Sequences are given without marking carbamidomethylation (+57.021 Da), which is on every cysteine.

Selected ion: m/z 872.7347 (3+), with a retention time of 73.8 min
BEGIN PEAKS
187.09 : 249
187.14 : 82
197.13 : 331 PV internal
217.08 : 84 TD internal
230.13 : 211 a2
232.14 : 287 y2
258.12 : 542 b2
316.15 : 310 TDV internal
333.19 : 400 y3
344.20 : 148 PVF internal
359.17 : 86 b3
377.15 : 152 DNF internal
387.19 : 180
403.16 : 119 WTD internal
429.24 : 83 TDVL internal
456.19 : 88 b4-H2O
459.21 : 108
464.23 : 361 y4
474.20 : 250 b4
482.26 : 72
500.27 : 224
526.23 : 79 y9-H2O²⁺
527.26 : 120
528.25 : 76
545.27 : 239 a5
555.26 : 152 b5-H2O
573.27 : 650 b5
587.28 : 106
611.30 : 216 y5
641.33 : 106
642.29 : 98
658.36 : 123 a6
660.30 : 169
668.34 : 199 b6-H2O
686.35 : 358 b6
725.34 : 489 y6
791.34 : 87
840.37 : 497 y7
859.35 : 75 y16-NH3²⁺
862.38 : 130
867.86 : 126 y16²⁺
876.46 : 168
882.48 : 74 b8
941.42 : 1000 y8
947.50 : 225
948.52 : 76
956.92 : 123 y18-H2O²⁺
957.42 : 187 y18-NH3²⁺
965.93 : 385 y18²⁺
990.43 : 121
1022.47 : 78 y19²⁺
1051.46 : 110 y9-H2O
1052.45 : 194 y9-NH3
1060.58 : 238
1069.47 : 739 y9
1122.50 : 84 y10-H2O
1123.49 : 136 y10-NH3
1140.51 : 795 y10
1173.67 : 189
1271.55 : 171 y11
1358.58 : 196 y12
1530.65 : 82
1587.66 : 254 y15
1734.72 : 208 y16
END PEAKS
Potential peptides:
  AWTDVLPVFGGDSMAQTDNFMTGR (high, 99%)
PTMs: none
Elemental formula: C114H170N30O37S2
Precursor mass error: +1.5 ppm
Precursor neutral mass: 2615.182 Da
Peptide ends: one end was not made by the enzyme
Residues the ladder does not order: A1-W2, P7-V8, G10-D12, G23-R24

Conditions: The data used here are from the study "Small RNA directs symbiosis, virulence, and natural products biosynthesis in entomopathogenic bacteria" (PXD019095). The sample under study is from Photorhabdus laumondii. Protein cleavage by trypsin. Tandem mass spectra were obtained on Q Exactive.